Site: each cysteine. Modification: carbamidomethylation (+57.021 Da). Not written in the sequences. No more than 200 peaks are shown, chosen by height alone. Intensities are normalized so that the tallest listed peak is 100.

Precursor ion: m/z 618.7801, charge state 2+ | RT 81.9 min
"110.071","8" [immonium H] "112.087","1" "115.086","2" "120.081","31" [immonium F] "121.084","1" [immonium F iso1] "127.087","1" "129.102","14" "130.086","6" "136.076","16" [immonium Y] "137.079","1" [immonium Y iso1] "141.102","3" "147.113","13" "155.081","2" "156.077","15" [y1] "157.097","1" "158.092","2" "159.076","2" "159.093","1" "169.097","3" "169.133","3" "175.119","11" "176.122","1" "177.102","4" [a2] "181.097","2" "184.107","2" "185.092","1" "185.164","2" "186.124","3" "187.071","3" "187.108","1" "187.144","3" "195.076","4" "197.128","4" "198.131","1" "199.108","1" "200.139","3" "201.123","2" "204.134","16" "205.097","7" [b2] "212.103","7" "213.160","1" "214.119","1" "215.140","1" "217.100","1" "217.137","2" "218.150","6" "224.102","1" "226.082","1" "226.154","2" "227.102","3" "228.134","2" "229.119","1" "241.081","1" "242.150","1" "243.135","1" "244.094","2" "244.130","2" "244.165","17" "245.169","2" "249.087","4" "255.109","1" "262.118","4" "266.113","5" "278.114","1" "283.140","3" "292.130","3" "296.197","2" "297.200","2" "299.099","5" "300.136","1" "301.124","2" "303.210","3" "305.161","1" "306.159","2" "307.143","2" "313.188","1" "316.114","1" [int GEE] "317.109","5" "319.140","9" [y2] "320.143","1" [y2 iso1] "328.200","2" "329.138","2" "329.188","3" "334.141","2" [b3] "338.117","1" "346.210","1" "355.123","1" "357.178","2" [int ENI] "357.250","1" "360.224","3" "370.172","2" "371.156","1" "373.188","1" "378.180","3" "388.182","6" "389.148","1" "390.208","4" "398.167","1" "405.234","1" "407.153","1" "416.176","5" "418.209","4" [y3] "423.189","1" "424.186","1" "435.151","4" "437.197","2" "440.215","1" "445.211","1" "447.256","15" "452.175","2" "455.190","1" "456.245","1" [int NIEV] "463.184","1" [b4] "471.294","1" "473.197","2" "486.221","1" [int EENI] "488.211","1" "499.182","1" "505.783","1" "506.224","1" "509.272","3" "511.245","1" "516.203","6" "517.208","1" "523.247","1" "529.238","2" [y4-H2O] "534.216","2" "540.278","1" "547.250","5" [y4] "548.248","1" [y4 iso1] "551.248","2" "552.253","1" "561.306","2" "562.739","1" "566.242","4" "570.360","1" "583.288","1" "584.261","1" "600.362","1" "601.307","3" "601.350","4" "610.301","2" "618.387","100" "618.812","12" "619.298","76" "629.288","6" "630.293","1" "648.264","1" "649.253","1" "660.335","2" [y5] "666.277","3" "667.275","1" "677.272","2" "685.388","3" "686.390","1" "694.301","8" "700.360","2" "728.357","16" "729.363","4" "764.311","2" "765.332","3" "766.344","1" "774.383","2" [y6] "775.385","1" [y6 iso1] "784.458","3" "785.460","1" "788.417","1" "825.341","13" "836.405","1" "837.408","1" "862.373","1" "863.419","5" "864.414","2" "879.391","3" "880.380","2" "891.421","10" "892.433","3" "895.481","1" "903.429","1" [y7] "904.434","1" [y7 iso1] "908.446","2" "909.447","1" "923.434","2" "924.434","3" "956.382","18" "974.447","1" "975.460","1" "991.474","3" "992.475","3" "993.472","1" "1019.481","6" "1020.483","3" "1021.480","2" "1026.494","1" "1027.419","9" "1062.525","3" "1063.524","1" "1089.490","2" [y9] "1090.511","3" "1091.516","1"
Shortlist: {"FGEENIEVYH": "firm, 99%"}
Modified residues: none | Molecular formula: C56H77N13O19 | Theoretical neutral mass: 1235.5459 Da | Source protein: Thioredoxin reductase 1, cytoplasmic (Txnrd1, Q9JMH6) | Neutral mass: 1235.546 Da | Peptide ends: one end was not made by the enzyme | Stretches of unproven order: none

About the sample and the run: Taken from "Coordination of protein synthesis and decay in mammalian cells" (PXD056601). The sample was sourced from Mus musculus. The study asks how changes in global protein synthesis rates alter protein degradation and dilution rates in mammalian cells. It combines live-cell imaging and modelling with label-free proteomics of mouse fibroblasts (NIH/3T3) and mouse embryonic stem cells (CGR8) treated with cycloheximide or DMSO vehicle. Proteolytic enzyme: trypsin. MS/MS on Orbitrap Exploris 480, fragmentation by HCD.